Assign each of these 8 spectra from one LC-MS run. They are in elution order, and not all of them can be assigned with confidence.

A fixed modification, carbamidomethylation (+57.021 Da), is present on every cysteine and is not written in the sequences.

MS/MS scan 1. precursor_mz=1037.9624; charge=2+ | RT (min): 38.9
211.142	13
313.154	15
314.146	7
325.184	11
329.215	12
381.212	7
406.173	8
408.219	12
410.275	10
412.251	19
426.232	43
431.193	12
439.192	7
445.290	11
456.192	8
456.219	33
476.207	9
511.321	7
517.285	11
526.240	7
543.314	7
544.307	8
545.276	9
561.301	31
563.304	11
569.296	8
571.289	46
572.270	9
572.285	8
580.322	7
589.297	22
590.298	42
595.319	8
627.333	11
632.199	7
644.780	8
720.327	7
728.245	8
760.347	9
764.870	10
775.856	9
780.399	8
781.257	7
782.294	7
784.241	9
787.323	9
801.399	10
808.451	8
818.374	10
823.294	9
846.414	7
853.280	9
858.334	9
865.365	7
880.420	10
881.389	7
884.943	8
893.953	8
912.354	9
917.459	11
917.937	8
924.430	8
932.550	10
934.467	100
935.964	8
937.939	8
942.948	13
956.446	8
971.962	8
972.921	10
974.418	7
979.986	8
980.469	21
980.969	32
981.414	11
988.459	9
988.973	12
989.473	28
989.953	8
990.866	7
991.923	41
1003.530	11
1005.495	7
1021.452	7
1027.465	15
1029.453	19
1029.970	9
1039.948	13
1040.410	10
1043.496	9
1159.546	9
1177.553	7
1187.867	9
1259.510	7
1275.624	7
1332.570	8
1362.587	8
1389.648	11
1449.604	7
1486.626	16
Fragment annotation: {"y5": 456.219, "y6": 569.296, "y9": 780.399, "y11": 934.467, "y16": 1486.626, "y20²⁺": 981.414, "b2": 211.142, "b3": 325.184, "b4": 426.232, "b5": 589.297, "b14": 1449.604, "y14-H3PO4": 1177.553, "y20-NH3²⁺": 972.921, "b4-H2O": 408.219, "b5-H2O": 571.289, "b5-NH3": 572.270, "b9-H2O": 956.446, "b10-H3PO4": 1043.496, "a5": 561.301, "prec-H3PO4²⁺": 988.973, "prec-NH3²⁺": 1029.453, "internal-PNTY": 476.207, "prec-H3PO4²⁺+i": 989.473}
Potential peptides:
1) LPNTYPNSSS[Phospho]PGPGGLGGSVH | 70%
2) LPNTYPNS[Phospho]SSPGPGGLGGSVH | 20%
3) LPNTYPNSS[Phospho]SPGPGGLGGSVH | 10%
Source protein: Dedicator of cytokinesis protein 7 (DOCK7, Q96N67)

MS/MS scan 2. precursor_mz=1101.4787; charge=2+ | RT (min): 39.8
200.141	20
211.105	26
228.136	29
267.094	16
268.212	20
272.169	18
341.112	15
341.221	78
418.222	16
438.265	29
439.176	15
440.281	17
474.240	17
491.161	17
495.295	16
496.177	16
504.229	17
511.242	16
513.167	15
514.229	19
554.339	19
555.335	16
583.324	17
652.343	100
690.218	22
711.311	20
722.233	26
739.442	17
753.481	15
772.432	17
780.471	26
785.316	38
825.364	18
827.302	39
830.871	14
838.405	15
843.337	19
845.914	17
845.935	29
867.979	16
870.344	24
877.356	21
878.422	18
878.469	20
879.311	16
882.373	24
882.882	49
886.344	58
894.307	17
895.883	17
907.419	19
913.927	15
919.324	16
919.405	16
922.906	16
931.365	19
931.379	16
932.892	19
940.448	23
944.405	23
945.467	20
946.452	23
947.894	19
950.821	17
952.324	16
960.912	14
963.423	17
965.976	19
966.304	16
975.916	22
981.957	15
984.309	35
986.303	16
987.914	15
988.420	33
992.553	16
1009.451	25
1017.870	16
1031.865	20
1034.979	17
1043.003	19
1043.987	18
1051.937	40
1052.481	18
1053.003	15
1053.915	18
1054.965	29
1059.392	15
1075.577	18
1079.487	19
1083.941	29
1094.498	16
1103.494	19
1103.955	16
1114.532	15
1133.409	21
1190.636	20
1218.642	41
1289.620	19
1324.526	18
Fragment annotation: {"y8": 984.309, "y16²⁺": 931.379, "y17²⁺": 987.914, "y18²⁺": 1051.937, "b2": 228.136, "b3": 341.221, "b4": 438.265, "b7": 780.471, "b9": 992.553, "b11": 1218.642, "b18²⁺": 1034.979, "y6-H3PO4": 690.218, "y8-H3PO4": 886.344, "y8-H2O": 966.304, "y12-H3PO4": 1324.526, "y16-H3PO4²⁺": 882.373, "b2-NH3": 211.105, "a2": 200.141, "prec-H3PO4²⁺": 1052.481, "internal-PVSRPD": 652.343, "internal-PVS[Phospho]DNE": 722.233, "y16-H3PO4²⁺+i": 882.882, "y17²⁺+i": 988.420}
Potential peptides:
1) VQIPVSRPDPEPVS[Phospho]DNEED | 99%
Modified residues: phosphorylation on S14 | Cleavages seen: 8 of 18 | Source protein: Tight junction protein 1 (TJP1, Q07157) | Cleavage: one end was not made by the enzyme

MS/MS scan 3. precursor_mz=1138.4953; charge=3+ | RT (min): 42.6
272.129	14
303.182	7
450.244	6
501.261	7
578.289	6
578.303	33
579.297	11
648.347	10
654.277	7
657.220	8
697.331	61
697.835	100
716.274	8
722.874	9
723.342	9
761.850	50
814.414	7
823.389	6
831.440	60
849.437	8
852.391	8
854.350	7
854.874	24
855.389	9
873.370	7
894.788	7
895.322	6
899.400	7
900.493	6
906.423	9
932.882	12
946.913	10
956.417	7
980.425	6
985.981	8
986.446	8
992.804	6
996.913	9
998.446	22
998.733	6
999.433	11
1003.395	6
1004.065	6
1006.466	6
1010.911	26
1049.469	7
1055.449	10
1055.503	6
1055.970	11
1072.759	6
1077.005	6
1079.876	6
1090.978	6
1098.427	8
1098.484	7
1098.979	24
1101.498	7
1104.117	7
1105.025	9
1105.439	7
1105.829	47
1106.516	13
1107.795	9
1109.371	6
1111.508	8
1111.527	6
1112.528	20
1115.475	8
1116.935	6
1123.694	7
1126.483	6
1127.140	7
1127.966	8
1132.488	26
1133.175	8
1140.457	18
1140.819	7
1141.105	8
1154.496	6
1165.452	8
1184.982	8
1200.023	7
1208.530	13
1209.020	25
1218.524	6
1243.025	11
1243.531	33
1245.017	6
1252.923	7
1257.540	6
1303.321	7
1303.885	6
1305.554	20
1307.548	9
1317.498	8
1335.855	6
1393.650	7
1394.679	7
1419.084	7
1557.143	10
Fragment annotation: {"y2": 303.182, "y3": 450.244, "y4": 578.303, "y7": 831.440, "y8": 998.446, "y9": 1111.527, "y12": 1393.650, "y12²⁺": 697.331, "y13²⁺": 761.850, "y15²⁺": 854.874, "y20²⁺": 1098.484, "b6": 723.342, "b10": 1218.524, "b11": 1305.554, "b18²⁺": 1010.911, "b22²⁺": 1208.530, "y7-NH3": 814.414, "y8-H2O": 980.425, "y12-H3PO4²⁺": 648.347, "y17-H2O²⁺": 946.913, "y23-NH3²⁺": 1257.540, "b16-NH3²⁺": 873.370, "b22-NH3²⁺": 1200.023, "b23-H3PO4²⁺": 1243.025, "prec-H3PO4³⁺": 1105.829, "prec-H2O³⁺": 1132.488, "y12²⁺+i": 697.835}
Potential peptides:
1) RDPPQECSTFSPTDSGEEPGQLS[Phospho]PGVQFQR | 90%
Modified residues: phosphorylation on S23 | Cleavages seen: 12 of 29 | Source protein: Cyclin-dependent kinase 18 (CDK18, Q07002) | Cleavage: one end was not made by the enzyme

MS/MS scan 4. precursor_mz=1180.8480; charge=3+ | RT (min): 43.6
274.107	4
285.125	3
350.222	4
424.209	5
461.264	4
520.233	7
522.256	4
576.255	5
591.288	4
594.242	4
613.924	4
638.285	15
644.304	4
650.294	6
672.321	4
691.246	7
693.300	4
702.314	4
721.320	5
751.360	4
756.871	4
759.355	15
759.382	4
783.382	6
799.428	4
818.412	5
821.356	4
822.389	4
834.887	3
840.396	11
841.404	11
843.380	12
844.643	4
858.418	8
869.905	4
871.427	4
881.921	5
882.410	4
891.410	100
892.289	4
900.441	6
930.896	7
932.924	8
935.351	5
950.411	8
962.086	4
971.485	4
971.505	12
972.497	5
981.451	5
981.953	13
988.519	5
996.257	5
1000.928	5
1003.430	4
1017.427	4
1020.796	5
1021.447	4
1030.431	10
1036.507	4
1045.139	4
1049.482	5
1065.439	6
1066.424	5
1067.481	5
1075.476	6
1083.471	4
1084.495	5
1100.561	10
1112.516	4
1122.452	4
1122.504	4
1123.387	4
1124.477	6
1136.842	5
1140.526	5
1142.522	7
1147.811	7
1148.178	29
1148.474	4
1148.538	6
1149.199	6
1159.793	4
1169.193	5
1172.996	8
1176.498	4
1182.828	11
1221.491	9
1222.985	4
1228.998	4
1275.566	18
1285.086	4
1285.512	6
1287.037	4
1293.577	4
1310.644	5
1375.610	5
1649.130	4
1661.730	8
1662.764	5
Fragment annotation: {"y4": 520.233, "y7": 821.356, "y8": 950.411, "y9": 1065.439, "y11": 1275.566, "y11²⁺": 638.285, "y12²⁺": 702.314, "y18²⁺": 1030.431, "y21²⁺": 1221.491, "y22²⁺": 1285.512, "b7": 672.321, "b8": 759.355, "b9": 858.418, "b10": 971.505, "y12-H2O²⁺": 693.300, "y16-H3PO4²⁺": 882.410, "y17-H3PO4²⁺": 932.924, "y18-H3PO4²⁺": 981.451, "y18-H2O²⁺": 1021.447, "b9-H2O": 840.396, "b16-H2O": 1661.730, "prec-H3PO4³⁺": 1148.178, "b9-H2O+i": 841.404}
Potential peptides:
1) APVSSTESVIQSNT[Phospho]PTPPPS[Phospho]QPLN[Deamidated]ETAEEESR | 70%

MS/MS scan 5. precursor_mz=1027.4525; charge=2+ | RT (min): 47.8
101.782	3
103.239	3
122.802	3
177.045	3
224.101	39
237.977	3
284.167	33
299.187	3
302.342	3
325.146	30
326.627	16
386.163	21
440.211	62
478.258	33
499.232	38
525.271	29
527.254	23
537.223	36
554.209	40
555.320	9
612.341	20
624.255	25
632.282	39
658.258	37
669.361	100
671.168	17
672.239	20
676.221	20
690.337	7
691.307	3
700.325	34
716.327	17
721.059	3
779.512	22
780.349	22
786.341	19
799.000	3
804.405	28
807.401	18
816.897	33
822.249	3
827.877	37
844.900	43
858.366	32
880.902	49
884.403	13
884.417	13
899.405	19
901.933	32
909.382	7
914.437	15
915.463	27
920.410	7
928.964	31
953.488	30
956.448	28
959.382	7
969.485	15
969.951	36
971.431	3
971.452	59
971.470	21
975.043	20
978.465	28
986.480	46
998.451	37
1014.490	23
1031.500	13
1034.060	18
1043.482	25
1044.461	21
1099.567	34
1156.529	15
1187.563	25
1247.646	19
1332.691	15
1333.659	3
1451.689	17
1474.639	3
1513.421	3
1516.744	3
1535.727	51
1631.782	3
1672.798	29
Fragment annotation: {"y2": 284.167, "y5": 555.320, "y6": 612.341, "y7": 669.361, "y9": 914.437, "y16-NH3²⁺": 807.401, "b4-H3PO4": 325.146}
Potential peptides:
1) S[Phospho]PTGPSNSFLANMGGTVAHK with an M+1 precursor | 35%
2) SPTGPS[Phospho]N[Deamidated]SFLANMGGTVAHK | 10%

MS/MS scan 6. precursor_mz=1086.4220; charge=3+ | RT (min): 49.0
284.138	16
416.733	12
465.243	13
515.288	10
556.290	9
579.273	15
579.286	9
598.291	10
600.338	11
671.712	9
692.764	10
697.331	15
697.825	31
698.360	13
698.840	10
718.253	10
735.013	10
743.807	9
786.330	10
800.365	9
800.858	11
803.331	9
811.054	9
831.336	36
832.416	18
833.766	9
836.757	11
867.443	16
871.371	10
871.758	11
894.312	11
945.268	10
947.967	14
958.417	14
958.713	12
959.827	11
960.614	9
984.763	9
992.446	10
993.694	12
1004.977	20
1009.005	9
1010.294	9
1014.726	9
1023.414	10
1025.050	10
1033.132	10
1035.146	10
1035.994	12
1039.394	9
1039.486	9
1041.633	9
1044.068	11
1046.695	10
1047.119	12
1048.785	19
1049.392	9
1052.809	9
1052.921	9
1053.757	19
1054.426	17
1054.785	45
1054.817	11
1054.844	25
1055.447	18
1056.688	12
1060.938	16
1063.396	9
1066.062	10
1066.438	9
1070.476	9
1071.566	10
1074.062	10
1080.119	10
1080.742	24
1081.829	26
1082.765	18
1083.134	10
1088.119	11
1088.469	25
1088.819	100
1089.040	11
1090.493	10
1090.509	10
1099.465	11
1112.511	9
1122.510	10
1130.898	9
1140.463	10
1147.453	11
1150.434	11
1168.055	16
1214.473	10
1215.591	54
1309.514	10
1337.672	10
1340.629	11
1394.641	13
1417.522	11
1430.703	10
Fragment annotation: {"y4": 556.290, "y6": 786.330, "y11²⁺": 671.712, "y15²⁺": 894.312, "y16²⁺": 959.827, "y26³⁺": 1025.050, "b14²⁺": 800.365, "b17²⁺": 958.417, "b20²⁺": 1150.434, "y18-H3PO4²⁺": 1039.394, "prec-H3PO4³⁺": 1053.757, "prec-NH3³⁺": 1080.742}
Potential peptides:
1) IALESEGRPEEQMESDNCS[Phospho]GGDDDWTHL | 40%

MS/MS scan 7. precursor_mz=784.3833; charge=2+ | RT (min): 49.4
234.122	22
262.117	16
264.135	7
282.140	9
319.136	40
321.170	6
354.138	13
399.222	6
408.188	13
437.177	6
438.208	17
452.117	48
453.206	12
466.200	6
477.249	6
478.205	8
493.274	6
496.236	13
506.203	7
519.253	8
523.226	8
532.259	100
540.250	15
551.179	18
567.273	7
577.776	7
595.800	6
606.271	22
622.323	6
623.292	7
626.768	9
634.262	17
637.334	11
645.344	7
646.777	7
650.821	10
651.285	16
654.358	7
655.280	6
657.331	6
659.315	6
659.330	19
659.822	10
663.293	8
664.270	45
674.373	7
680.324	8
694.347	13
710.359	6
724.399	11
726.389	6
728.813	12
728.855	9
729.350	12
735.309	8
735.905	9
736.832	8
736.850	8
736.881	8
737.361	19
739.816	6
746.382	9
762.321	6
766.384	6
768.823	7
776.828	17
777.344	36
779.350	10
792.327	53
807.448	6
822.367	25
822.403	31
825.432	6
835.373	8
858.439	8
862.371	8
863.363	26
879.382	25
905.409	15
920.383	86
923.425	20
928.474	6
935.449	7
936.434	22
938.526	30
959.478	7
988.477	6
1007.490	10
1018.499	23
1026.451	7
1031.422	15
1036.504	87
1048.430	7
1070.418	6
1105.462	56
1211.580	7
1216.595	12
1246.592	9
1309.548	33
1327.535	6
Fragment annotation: {"y5": 532.259, "y6": 645.344, "y7": 746.382, "b4": 466.200, "b7": 822.367, "b8": 923.425, "b9": 1036.504, "b10²⁺": 567.273, "y12-NH3": 1309.548, "b7-H3PO4": 724.399, "b8-H3PO4": 825.432, "b8-H2O": 905.409, "b8-H2O²⁺": 453.206, "b9-H3PO4": 938.526, "b9-H2O": 1018.499, "b11-H2O": 1216.595, "b12-H2O²⁺": 659.330, "b12-NH3²⁺": 659.822, "a4": 438.208, "internal-PTTV": 399.222}
Potential peptides:
1) KLS[Phospho]GDQITLPTTVD | 70%

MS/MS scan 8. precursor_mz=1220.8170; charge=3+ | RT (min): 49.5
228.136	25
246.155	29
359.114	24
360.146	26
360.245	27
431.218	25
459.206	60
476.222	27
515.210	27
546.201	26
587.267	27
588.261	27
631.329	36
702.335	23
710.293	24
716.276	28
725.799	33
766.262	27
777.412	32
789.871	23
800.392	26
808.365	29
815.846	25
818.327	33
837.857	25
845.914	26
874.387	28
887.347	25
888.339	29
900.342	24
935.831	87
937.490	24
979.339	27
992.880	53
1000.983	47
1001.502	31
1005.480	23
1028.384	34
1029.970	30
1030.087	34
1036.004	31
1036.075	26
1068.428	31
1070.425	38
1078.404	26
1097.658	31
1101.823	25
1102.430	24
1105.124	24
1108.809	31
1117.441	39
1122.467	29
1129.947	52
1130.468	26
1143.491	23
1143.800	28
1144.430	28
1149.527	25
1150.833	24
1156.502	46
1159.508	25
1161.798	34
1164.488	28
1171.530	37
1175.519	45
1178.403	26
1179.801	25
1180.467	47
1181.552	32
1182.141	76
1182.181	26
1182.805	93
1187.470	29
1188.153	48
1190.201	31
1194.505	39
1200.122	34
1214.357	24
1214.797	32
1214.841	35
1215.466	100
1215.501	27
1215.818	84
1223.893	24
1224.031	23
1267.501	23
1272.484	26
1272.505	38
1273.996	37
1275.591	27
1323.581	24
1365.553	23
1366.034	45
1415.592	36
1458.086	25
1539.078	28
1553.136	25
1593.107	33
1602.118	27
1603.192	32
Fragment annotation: {"y2": 246.155, "y15²⁺": 935.831, "y18²⁺": 1078.404, "y22²⁺": 1272.505, "y23²⁺": 1365.553, "b3": 360.146, "b4": 459.206, "b5": 587.267, "b9": 1117.441, "y7-H3PO4": 800.392, "y20-H3PO4²⁺": 1130.468, "y27-NH3²⁺": 1593.107, "prec-H3PO4³⁺": 1188.153, "prec-H2O³⁺": 1214.797}
Potential peptides:
1) TEEVQDDNWGETTTAITGTS[Phospho]EHS[Phospho]IS[Phospho]QEDIAR | 20%
2) TEEVQDDNWGETTTAIT[Phospho]GTSEHS[Phospho]IS[Phospho]QEDIAR | 10%
3) TEEVQDDNWGETTTAITGT[Phospho]SEHS[Phospho]IS[Phospho]QEDIAR | 5%
4) TEEVQDDNWGETTTAIT[Phospho]GTS[Phospho]EHSIS[Phospho]QEDIAR | 5%

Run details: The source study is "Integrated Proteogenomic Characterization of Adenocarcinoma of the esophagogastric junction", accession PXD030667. The sample analysed here came from Homo sapiens. Proteins were cut into peptides with trypsin. Spectra were acquired on autoflex.